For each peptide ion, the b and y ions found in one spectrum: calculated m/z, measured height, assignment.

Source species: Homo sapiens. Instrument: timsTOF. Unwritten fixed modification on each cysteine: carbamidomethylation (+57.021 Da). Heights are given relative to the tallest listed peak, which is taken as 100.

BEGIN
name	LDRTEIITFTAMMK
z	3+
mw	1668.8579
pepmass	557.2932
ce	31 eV
278.15|50 = y2;
291.14|67 = y5 2+;
615.31|17 = b5;
728.35|45 = y6;
728.39|61 = b6;
829.39|65 = y7;
841.48|100 = b7
END

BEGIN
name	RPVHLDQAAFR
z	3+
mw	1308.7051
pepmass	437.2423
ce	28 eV
245.65|45 = b4 2+;
254.16|60 = b2;
302.19|50 = b5 2+;
322.19|18 = y2;
353.23|53 = b3;
359.70|48 = b6 2+;
393.22|92 = y3;
423.73|48 = b7 2+;
459.25|43 = b8 2+;
464.26|56 = y4;
479.25|38 = y8 2+;
490.29|98 = b4;
592.32|60 = y5;
603.37|11 = b5;
707.35|100 = y6;
718.40|36 = b6;
820.43|39 = y7;
846.46|29 = b7;
917.50|53 = b8;
957.49|36 = y8
END

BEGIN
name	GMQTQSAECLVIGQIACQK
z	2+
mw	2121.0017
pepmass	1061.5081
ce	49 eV
317.13|21 = b3;
418.18|22 = b4;
435.20|38 = y3;
506.24|100 = y4;
546.23|30 = b5;
619.32|45 = y5;
633.27|26 = b6;
704.30|25 = b7;
747.38|43 = y6;
804.40|58 = y7;
833.35|19 = b8;
917.49|14 = y8;
993.38|24 = b9;
1016.56|11 = y9;
1106.46|36 = b10;
1129.64|22 = y10;
1205.53|14 = b11;
1289.67|12 = y11;
1318.61|14 = b12;
1489.75|3 = y13;
1687.81|41 = b16
END

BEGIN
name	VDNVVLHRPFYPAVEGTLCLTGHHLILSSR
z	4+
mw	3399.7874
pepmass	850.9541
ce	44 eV
215.10|45 = b2;
329.15|49 = b3;
349.18|95 = y3;
428.21|66 = b4;
462.27|35 = y4;
527.28|56 = b5;
560.81|35 = y10 2+;
575.35|44 = y5;
617.36|100 = y11 2+;
640.37|48 = b6;
688.44|54 = y6;
753.91|51 = y13 2+;
754.90|50 = b13 2+;
777.43|36 = b7;
825.49|42 = y7;
832.95|54 = y15 2+;
897.47|73 = y16 2+;
897.47|40 = b16 2+;
947.99|6 = b17 2+;
982.52|48 = y18 2+;
1004.54|55 = b18 2+;
1031.05|38 = y19 2+;
1084.55|39 = b19 2+;
1120.62|12 = y10;
1340.71|12 = b11;
1393.74|28 = y12;
1506.82|6 = y13
END

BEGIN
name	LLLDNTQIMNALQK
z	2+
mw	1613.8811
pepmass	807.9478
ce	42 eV
227.18|39 = b2;
340.26|44 = b3;
388.26|46 = y3;
455.29|33 = b4;
459.29|32 = y4;
573.34|36 = y5;
670.38|27 = b6;
704.38|100 = y6;
798.44|51 = b7;
817.46|51 = y7;
945.52|48 = y8;
1046.57|48 = y9;
1160.61|61 = y10;
1275.64|61 = y11;
1388.72|46 = y12
END